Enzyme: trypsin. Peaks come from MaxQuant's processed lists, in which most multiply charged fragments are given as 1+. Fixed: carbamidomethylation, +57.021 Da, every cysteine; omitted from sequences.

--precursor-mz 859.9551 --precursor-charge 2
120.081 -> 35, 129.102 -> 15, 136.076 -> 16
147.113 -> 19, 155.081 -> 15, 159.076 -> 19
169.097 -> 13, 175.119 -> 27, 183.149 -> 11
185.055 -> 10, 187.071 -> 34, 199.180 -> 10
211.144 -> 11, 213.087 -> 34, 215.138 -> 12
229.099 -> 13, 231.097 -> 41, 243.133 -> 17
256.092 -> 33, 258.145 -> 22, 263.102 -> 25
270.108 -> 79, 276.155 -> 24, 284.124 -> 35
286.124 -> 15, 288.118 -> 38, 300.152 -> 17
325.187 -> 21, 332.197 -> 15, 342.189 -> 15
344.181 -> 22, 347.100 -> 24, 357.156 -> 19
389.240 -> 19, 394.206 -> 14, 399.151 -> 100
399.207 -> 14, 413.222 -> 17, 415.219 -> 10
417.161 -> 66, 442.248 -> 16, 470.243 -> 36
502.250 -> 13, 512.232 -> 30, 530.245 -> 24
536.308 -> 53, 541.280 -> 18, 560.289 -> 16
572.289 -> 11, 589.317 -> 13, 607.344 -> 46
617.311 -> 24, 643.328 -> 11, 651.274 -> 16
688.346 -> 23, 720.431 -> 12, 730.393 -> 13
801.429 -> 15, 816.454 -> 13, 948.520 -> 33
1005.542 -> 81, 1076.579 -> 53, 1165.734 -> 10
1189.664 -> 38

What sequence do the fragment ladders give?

Charge 2+ and m/z 859.9551 put the neutral mass of the precursor at 1717.896 Da.

The y ions, taken from the C-terminus, build up from water plus a proton (19.018):
y1 147.113: +128.095 = K
y2 276.155: +129.042 = E
y3 389.240: +113.085 = L/I
y4 536.308: +147.068 = F
y5 607.344: +71.036 = A
y6 720.431: +113.087 = L/I
y8 948.520: +228.089 = tentatively M + P, or N + N, order unknown
y9 1005.542: +57.022 = G
y10 1076.579: +71.037 = A
y11 1189.664: +113.085 = L/I
Final y -> MH+: 529.24 = a stretch that the mass alone does not identify

b fragments, read from the N-terminus, starting with one proton (1.007):
b? 187.071: +186.064 = tentatively W, or A + D, or E + G, order unknown
b? 288.118: +101.047 = T
b? 417.161: +129.043 = E
b? 530.245: +113.084 = L/I
b? 643.328: +113.083 = L/I

Reading, N- to C-terminus: [186.064]TELLAG[228.089]LAFLEK (unresolved stretches are given as masses). L is written for L/I.

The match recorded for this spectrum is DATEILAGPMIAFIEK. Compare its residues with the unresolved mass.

The gap of 186.064 is DA, calculated 186.064.
The gap of 228.089 is PM, calculated 228.093.
Its calculated mass is 1717.896 Da, and the precursor gives 1717.896.

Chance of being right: 99%
Peak labels:
147.113,y1
276.155,y2
389.240,y3
536.308,y4
607.344,y5
720.431,y6
948.520,y8
1005.542,y9
1076.579,y10
1189.664,y11
187.071,b2
288.118,b3
417.161,b4
530.245,b5
643.328,b6
129.102,y1-H2O
258.145,y2-H2O
270.108,b3-H2O
399.151,b4-H2O
512.232,b5-H2O
159.076,a2
502.250,a5
155.081,int. GP
213.087,int. TE-H2O
215.138,int. EI-CO
229.099,int. PM
231.097,int. TE
243.133,int. EI
286.124,int. GPM
332.197,int. IAF
344.181,int. TEI
357.156,int. AGPM
399.207,int. GPMI
413.222,int. PMIA
415.219,int. ATEI
560.289,int. PMIAF
120.081,immonium F